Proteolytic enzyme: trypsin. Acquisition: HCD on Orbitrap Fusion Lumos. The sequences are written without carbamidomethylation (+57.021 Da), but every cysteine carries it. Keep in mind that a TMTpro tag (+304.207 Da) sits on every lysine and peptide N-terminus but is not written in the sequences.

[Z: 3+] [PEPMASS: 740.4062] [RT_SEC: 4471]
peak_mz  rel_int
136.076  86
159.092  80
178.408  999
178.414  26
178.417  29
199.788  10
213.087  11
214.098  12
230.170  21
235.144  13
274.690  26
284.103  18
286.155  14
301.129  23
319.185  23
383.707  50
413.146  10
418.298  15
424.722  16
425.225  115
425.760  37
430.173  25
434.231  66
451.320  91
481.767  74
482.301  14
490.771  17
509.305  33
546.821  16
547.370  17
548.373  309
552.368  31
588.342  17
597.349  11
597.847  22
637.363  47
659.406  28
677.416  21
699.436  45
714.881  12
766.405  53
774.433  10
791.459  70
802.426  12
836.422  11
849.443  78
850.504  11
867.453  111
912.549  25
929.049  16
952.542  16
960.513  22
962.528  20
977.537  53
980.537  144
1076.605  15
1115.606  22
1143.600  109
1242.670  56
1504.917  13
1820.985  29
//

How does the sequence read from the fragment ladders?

With a charge of 3+, the precursor at m/z 740.4062 amounts to 2218.197 Da as a neutral molecule.

y ladder, read from the C-terminal end, beginning with water plus a proton (19.018):
y1 451.320: +432.302 = K(+304.21)
y2 548.373: +97.053 = P
y3 677.416: +129.043 = E
y4 791.459: +114.043 = N
y5 977.537: +186.078 = W
y6 1076.605: +99.068 = V
From the last y ion to the intact peptide (MH+): 1142.60 = a gap, not read here

Here is the b series, read from the N-terminus and starting from a proton (1.007):
b2 509.305: +508.298 = a gap that fits F + G, after taking off the terminal +304.21 (order open)
b3 637.363: +128.058 = Q
b4 766.405: +129.042 = E
b5 867.453: +101.048 = T
b6 980.537: +113.084 = L/I
b7 1143.600: +163.063 = Y
b8 1242.670: +99.070 = V

Together the steps give [508.298 Da]QETLYVWNEPK, with each open stretch written as its mass. Leu and Ile weigh the same, so both are written L.

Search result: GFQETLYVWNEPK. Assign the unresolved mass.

The gap of 508.298 is [TMTpro]-GF, calculated 508.297.
The whole peptide comes to 2218.192 Da, against 2218.197 measured.

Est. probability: 99%
Annotation:
  451.32 y1
  548.37 y2
  274.69 y2 2+
  677.42 y3
  791.46 y4
  977.54 y5
  1076.61 y6
  509.31 b2
  637.36 b3
  766.41 b4
  867.45 b5
  980.54 b6
  1143.60 b7
  1242.67 b8
  659.41 y3-H2O
  774.43 y4-NH3
  960.51 y5-NH3
  849.44 b5-H2O
  962.53 b6-H2O
  952.54 a6
  1115.61 a7
  286.16 int. VW
  301.13 int. WN
  430.17 int. WNE
  136.08 imm. Y
  159.09 imm. W